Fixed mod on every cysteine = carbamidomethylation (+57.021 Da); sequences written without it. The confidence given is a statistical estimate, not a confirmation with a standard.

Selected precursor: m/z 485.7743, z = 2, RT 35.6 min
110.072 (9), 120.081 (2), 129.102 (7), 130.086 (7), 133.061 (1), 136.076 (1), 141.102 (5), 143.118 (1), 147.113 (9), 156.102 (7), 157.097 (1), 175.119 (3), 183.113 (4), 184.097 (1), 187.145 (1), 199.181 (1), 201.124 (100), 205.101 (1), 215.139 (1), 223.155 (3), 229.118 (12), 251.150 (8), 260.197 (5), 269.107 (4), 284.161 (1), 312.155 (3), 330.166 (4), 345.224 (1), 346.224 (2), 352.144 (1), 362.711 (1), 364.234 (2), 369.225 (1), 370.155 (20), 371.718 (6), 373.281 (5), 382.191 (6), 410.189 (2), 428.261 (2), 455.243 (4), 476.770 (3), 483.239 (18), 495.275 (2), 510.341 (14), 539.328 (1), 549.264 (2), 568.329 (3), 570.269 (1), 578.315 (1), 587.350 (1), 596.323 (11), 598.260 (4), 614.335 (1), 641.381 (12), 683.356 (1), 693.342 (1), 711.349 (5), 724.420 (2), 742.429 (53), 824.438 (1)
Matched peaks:
y1	147.113
y2	260.197
y3	373.281
y4	510.341
y5	641.381
y6	742.429
y6^2+	371.718
y7^2+	428.261
b2	229.118
b3	330.166
b5	598.260
b6	711.349
b7	824.438
y1-H2O	129.102
y1-NH3	130.086
y6-H2O	724.420
y6-H2O^2+	362.711
b3-H2O	312.155
b6-H2O	693.342
a2	201.124
a5	570.269
a6	683.356
parent-H2O^2+	476.770
int. IT-CO	187.145
int. IT	215.139
int. HL-CO	223.155
int. HL	251.150
int. MH	269.107
int. TMH-H2O	352.144
int. HLL	364.234
int. TMH	370.155
int. MHL	382.191
int. ITMH	483.239
int. MHLL	495.275
imm(H)	110.072
Best candidate: N(deam)ITMHLLK (confident)
PTMs: deamidation on N1; Monoisotopic mass: 969.5317 Da; Error: +2.4 ppm; Intensity explained: 85%; Backbone bonds with an ion: 7 of 7; Source protein: Carboxypeptidase A6 (CPA6, Q8N4T0); Residues whose order the peaks leave open: none

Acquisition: The sample material stems from Homo sapiens. Enzyme used for proteolysis: trypsin. Tandem mass spectra were obtained by HCD.